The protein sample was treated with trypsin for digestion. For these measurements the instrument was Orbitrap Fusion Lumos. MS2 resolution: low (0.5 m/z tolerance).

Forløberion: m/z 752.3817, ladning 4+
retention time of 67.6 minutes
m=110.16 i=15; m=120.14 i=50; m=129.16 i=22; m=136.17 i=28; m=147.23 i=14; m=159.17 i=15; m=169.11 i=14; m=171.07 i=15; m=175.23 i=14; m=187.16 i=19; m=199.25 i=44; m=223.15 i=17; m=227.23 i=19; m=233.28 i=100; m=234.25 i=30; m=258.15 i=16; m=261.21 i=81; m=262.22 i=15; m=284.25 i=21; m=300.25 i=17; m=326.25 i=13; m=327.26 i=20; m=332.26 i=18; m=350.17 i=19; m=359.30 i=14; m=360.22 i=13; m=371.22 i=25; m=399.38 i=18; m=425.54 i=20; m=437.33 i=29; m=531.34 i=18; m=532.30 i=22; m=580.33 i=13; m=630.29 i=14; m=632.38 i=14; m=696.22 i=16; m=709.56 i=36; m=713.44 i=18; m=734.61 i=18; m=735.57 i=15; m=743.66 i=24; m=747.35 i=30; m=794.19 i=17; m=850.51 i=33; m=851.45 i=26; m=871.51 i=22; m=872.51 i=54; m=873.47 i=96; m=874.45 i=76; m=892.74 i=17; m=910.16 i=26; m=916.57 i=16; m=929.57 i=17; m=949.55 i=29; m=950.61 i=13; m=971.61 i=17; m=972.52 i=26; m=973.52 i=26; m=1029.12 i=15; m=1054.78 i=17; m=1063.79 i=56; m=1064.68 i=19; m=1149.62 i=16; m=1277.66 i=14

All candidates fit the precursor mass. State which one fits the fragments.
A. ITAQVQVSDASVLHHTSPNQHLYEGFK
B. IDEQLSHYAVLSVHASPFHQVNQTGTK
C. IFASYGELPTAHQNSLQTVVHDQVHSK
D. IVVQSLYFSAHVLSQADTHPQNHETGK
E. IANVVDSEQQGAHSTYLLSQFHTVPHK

IFASYGELPTAHQNSLQTVVHDQVHSK, labeled C. The b and y ions that match come to 2 for A, 4 for B, 22 for C, 10 for D and 6 for E.

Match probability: 0.99
Fragment ions:
110.16,imm(H)
120.14,imm(F)
129.16,y1-H2O+
136.17,imm(Y)
147.23,y1+
233.28,a2+
234.25,y2+
261.21,b2+
332.26,b3+
371.22,y3+
580.33,y5-H2O+
709.56,y19+++
713.44,y6+
747.35,y20+++
850.51,y7+
892.74,y24+++
949.55,y8+
950.61,y8+ M+1
1054.78,y19-H2O++
1063.79,y19++
1149.62,y10+
1277.66,y11+